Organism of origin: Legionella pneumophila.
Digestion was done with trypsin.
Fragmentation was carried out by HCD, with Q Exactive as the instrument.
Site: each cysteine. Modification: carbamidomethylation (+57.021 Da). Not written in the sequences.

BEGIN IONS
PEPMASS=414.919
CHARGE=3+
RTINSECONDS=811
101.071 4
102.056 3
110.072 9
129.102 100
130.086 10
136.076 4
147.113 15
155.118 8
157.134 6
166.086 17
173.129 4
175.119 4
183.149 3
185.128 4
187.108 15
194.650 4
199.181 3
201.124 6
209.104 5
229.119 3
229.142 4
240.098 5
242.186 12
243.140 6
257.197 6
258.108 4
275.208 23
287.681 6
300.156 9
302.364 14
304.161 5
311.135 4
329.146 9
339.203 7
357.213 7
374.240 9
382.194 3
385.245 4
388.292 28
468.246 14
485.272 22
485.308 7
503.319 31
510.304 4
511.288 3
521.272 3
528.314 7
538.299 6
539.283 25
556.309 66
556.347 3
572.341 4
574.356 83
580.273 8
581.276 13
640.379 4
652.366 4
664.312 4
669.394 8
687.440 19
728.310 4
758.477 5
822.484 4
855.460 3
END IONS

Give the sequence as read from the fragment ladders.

Precursor m/z 414.919, charge 3+, neutral mass 1241.735 Da.

In the y series, reading runs from the C-terminus and begins at water plus a proton (19.018):
y1 147.113: +128.095 = K
y2 275.208: +128.095 = K
y3 388.292: +113.084 = L/I
y4 503.319: +115.027 = D
y5 574.356: +71.037 = A
y6 687.440: +113.084 = L/I
y7 758.477: +71.037 = A
Whole peptide (MH+) minus the last y ion: 484.27 = an open gap

We read the b series from the N-terminus, starting from a proton (1.007):
b? 357.213: +356.206 = an open gap
b? 485.272: +128.059 = Q
b? 556.309: +71.037 = A
b? 669.394: +113.085 = L/I
b? 855.460: +186.066 = a gap that fits W, or A + D, or E + G (order open)
The gap from the last b ion to the whole peptide (MH+, less water) is 369.27, which corresponds to an open gap

Putting the steps together: <gap 356.206>QALADLKK. This is not a full sequence. Read L as L or I.

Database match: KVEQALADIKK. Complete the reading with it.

KVE accounts for the 356.206 gap (calc. 356.206).
The whole peptide comes to 1241.734 Da, against 1241.735 measured.

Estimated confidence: 99%
Fragment annotation: 129.102 y1-H2O; 574.356 y5; 556.309 b5; 503.319 y4; 388.292 y3; 539.283 b5-NH3; 275.208 y2; 485.272 b4; 687.440 y6; 147.113 y1; 468.246 b4-NH3; 242.186 int IK; 130.086 y1-NH3; 329.146 int EQA; 300.156 int LAD; 669.394 b6; 339.203 b3-H2O; 357.213 b3; 528.314 a5; 485.308 y4-H2O; 287.681 y5^2+; 157.134 int AL-CO; 201.124 int VE-CO; 257.197 y2-H2O; 243.140 b4^2+; 538.299 b5-H2O; 758.477 y7; 240.098 int EQ-H2O; 194.650 y3^2+; 311.135 int EQA-H2O; 652.366 b6-NH3; 185.128 int AL; 101.071 immonium Q; 258.108 int EQ; 556.347 y5-H2O; 229.119 int VE; 855.460 b8; 102.056 immonium E